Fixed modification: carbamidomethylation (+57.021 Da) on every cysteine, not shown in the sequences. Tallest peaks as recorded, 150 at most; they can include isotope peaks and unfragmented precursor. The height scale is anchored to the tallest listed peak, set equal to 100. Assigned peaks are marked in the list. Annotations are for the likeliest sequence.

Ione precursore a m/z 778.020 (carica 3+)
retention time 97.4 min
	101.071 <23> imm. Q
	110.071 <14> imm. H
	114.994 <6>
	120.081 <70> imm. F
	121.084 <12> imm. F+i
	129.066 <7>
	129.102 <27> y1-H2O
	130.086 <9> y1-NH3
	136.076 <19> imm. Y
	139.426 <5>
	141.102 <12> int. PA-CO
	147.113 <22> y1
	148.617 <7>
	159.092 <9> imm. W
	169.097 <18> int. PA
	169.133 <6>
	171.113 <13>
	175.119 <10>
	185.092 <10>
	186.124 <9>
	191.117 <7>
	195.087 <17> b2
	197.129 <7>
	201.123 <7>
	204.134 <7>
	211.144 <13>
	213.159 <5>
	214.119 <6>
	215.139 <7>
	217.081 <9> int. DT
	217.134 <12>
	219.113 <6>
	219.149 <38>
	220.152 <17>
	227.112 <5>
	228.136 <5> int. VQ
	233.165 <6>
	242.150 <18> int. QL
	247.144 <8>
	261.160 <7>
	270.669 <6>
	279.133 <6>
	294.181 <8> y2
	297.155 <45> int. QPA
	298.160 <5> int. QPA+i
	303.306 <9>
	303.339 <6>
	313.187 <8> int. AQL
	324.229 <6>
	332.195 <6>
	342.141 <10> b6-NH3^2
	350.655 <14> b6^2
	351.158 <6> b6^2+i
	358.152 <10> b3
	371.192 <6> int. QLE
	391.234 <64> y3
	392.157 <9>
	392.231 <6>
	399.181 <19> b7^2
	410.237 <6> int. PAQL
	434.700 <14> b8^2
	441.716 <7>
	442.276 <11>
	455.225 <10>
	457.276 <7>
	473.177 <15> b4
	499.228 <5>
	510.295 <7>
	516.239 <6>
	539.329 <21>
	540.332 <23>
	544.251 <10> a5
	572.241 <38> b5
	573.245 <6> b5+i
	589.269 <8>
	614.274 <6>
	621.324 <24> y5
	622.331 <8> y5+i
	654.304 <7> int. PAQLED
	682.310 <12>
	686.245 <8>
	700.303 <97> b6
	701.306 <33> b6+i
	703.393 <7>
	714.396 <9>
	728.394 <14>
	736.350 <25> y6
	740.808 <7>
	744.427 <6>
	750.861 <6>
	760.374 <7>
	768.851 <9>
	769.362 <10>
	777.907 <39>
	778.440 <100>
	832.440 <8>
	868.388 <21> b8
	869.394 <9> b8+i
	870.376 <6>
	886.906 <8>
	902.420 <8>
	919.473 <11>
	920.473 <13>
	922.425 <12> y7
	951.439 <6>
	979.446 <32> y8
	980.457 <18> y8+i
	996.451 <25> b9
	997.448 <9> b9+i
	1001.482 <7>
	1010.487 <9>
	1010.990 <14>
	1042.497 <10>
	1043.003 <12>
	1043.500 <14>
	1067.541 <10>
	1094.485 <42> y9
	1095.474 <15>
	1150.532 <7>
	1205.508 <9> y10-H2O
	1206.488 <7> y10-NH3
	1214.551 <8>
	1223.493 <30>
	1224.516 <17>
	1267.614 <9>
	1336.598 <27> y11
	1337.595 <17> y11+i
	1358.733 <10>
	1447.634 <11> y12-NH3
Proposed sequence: GHYDVQPAQLEDGWDTEPFK
Match probability: 99%
Modified residues: none; Formula: C105H146N26O35; Intensity explained: 54%; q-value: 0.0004; Specificity: one end was not made by the enzyme; Order not fixed by the main ion series: G1-H2, L10-E11, T16-E17

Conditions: Protein digestion was performed with trypsin. Fragmentation = HCD.